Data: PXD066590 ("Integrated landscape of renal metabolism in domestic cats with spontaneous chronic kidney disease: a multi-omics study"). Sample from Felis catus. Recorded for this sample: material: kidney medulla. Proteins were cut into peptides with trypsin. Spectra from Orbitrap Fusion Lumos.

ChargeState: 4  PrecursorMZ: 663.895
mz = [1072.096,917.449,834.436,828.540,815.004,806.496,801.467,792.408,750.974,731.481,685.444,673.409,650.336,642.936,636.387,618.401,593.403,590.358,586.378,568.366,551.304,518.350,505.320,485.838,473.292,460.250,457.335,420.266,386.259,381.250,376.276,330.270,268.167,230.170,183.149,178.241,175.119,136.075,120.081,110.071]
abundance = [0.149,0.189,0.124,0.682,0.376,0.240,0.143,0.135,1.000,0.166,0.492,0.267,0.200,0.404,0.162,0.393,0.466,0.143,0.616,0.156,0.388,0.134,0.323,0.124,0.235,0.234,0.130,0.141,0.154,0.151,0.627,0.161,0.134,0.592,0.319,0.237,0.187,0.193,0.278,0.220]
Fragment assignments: {"750.97": "y9²⁺", "828.54": "y5", "376.28": "y1", "586.38": "int(EVK[TMT6plex])", "230.17": "tag ion", "593.40": "y6²⁺", "642.94": "y7²⁺", "618.40": "y3", "815.00": "y10²⁺", "505.32": "y2", "673.41": "int(SEVK[TMT6plex])", "806.50": "y10-NH3²⁺", "731.48": "y4", "568.37": "int(EVK[TMT6plex]-H2O)", "381.25": "b4", "268.17": "b3", "457.34": "int(VK[TMT6plex])"}
Top hit: IGPILDNSTLQSEVK[TMT6plex]PILEK[TMT6plex]
Confidence: near certain, 99%
Modifications: a TMT 6/10/11-plex tag on K15 and a TMT 6/10/11-plex tag on K20; Molecular formula: C114[13C]8H208N26[15N]2O36; Calculated monoisotopic mass: 2651.5515 Da; Share of listed intensity explained: 59%; Bond coverage: 11 of 19; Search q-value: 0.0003; Taxon: Felis catus